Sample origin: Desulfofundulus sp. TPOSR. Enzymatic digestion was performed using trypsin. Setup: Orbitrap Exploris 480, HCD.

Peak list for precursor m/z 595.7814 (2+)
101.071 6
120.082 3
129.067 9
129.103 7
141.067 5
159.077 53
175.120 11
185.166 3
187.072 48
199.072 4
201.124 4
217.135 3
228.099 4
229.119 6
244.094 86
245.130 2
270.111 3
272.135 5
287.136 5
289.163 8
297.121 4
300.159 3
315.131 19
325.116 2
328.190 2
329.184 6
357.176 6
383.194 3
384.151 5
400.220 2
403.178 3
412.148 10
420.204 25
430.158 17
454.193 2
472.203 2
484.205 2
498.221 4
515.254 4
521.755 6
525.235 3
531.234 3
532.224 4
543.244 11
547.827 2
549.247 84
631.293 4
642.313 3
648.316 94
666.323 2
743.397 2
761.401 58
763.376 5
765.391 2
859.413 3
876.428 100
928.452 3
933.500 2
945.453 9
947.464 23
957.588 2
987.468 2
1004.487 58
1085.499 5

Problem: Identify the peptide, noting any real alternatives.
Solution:
  DAGADLVEMNR, probability 99%

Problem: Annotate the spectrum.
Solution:
101.071 AG-CO internal
129.067 AG internal
159.077 a2
175.120 y1
187.072 b2
201.124 DL-CO internal
229.119 DL internal
244.094 b3
272.135 y2-NH3
287.136 a4
289.163 y2
297.121 b4-H2O
300.159 ADL internal
315.131 b4
328.190 DLV internal
357.176 GADL internal
403.178 y3-NH3
412.148 b5-H2O
420.204 y3
430.158 b5
525.235 b6-H2O
531.234 y4-H2O
532.224 y4-NH3
543.244 b6
549.247 y4
631.293 y5-NH3
642.313 b7
648.316 y5
743.397 y6-H2O
761.401 y6
876.428 y7
947.464 y8
987.468 y9-NH3
1004.487 y9

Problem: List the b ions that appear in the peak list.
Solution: b2, b3, b4, b5, b6 and b7.

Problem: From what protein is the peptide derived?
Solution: Iron-sulfur cluster-binding protein (SAMN02745219_00336, A0A1M6B7J8, Desulfofundulus thermosubterraneus), residues 629 to 639.